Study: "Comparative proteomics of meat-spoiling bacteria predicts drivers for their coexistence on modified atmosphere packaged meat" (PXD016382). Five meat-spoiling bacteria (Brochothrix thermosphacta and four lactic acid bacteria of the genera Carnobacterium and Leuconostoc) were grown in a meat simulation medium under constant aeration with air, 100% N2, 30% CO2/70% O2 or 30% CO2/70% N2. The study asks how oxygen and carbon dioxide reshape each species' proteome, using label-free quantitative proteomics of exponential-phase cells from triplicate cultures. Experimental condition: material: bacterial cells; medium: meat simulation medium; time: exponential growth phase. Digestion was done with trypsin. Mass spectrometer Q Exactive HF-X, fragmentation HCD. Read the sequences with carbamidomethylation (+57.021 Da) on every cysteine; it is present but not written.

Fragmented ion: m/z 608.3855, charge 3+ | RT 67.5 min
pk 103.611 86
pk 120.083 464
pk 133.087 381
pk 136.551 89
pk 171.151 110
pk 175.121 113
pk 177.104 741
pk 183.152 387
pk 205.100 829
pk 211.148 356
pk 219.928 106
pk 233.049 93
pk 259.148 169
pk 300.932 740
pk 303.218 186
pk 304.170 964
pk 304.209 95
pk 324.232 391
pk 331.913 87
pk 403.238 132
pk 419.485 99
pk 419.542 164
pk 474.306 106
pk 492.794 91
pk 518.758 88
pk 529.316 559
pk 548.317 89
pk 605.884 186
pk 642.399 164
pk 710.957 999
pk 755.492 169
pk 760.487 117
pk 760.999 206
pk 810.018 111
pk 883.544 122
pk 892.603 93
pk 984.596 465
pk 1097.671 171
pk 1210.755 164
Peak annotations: 710.96 y12^2+, 304.17 b3, 205.10 b2, 177.10 a2, 529.32 y4, 984.60 y8, 120.08 immonium F, 324.23 int PIL, 183.15 int PI-CO, 211.15 int PI, 303.22 y2, 605.88 y10^2+, 1097.67 y9, 755.49 y6, 642.40 y5, 1210.76 y10, 403.24 b4, 883.54 y7, 760.49 y13^2+, 175.12 y1, 810.02 y14^2+, 492.79 y8^2+
Ranked matches:
  GFVVPILLTQLLPEKR (very strong)
Modifications: none
Chemical formula: C87H147N21O21
Theoretical neutral mass: 1822.1080 Da
Intensity explained: 74%
Cleavages seen: 12 of 15
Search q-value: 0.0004
Protein: Carbonic anhydrase (CKN69_10070, A0A5F0MC19)
Location: 159-174
Taxon: Carnobacterium divergens
Precursor neutral mass: 1822.135 Da